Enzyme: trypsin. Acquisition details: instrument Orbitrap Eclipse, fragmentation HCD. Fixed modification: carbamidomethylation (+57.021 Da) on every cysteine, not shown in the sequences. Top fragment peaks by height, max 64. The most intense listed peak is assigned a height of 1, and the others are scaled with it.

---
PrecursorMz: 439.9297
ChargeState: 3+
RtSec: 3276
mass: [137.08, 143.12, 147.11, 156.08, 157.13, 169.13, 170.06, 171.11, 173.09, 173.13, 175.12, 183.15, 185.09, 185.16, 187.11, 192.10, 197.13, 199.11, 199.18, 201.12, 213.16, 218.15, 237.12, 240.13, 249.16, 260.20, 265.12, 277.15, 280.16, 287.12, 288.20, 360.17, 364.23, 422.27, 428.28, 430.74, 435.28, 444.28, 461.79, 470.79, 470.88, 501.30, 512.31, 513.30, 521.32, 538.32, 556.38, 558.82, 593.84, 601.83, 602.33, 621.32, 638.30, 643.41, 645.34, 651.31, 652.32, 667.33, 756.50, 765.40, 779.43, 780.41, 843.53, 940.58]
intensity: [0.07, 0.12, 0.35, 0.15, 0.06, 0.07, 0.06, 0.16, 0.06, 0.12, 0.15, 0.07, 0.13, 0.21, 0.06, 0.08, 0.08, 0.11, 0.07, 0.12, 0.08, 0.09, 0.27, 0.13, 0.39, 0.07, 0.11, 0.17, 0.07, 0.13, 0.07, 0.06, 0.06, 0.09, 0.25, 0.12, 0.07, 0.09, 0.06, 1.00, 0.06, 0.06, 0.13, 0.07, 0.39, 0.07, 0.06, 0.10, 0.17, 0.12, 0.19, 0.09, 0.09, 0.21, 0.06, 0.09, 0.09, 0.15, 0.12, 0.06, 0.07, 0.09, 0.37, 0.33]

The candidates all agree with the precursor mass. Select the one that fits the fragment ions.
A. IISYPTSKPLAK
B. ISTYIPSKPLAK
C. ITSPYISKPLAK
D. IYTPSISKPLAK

Pick D, IYTPSISKPLAK.

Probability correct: 99%
Explained peaks: y9²⁺ at 470.79, a2 at 249.16, y10²⁺ at 521.32, y8 at 843.53, y1 at 147.11, y9 at 940.58, YT-CO internal at 237.12, y4 at 428.28, y6 at 643.41, b2 at 277.15, y11-H2O²⁺ at 593.84, TP-CO internal at 171.11, PS internal at 185.09, y10-H2O²⁺ at 512.31, y2-NH3 at 201.12, y7 at 756.50, TP internal at 199.11, YT internal at 265.12, y8²⁺ at 422.27, y2 at 218.15, PSISK internal at 513.30, y9-H2O²⁺ at 461.79, y5 at 556.38